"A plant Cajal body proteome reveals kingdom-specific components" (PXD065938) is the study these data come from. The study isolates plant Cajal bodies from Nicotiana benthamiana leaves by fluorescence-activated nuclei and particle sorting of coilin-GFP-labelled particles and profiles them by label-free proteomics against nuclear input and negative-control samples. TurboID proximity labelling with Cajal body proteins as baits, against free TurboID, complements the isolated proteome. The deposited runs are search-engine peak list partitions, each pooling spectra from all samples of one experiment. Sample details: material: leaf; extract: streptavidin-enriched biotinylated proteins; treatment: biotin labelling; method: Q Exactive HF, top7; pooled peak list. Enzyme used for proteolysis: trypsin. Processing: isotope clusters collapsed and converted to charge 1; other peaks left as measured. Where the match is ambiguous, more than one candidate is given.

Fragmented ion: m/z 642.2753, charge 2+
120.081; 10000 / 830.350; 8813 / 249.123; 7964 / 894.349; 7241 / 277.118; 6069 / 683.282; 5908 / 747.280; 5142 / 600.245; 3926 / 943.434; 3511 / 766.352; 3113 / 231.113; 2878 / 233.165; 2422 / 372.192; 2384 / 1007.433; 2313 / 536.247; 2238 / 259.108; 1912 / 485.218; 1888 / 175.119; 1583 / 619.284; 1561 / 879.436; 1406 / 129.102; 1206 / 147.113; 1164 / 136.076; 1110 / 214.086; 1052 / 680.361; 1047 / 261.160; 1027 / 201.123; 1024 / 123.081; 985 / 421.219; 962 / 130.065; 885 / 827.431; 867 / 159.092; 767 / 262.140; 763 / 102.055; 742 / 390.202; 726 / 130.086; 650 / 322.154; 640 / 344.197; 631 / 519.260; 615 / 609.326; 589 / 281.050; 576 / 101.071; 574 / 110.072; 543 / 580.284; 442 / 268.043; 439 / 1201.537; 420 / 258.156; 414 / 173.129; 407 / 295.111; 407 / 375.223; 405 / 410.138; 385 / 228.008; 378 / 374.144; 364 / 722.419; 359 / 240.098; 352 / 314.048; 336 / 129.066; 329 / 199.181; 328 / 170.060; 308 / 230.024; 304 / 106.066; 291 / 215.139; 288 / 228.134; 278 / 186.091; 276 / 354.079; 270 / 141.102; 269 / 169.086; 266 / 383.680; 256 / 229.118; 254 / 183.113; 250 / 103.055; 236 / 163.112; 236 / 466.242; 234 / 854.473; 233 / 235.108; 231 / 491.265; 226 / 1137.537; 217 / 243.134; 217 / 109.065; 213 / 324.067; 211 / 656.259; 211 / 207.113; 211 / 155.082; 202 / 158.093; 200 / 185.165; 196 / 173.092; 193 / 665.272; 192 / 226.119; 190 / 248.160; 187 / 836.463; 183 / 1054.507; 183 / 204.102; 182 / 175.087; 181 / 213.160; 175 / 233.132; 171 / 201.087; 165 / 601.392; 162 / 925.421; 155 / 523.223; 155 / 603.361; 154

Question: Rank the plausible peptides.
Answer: EFIFM(+15.99)DYM(+15.99)R (prob. 99%)

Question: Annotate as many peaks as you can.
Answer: {"102.055": "a_1", "120.081": "imm. F", "136.076": "imm. Y", "158.093": "y_1-NH3", "175.119": "y_1", "233.165": "internal FI-CO", "249.123": "a_2", "258.156": "y_2-CH4SO", "259.108": "b_2-H2O", "261.160": "internal FI", "277.118": "b_2", "295.111": "internal FM(+15.99)", "322.154": "y_2", "372.192": "b_3-H2O", "374.144": "y_5 2+", "390.202": "b_3", "410.138": "internal FM(+15.99)D", "421.219": "y_3-CH4SO", "485.218": "y_3", "519.260": "b_4-H2O", "523.223": "internal IFM(+15.99)D", "536.247": "y_4-CH4SO", "600.245": "y_4", "683.282": "y_5-CH4SO", "747.280": "y_5", "830.350": "y_6-CH4SO", "894.349": "y_6", "943.434": "y_7-CH4SO", "1007.433": "y_7"}

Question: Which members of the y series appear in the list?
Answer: y1, y2, y3, y4, y5, y6 and y7.

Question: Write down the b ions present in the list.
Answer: b2 and b3.

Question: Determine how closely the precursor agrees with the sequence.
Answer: Calculation gives m/z 642.2754, hence an error of -0.1 ppm.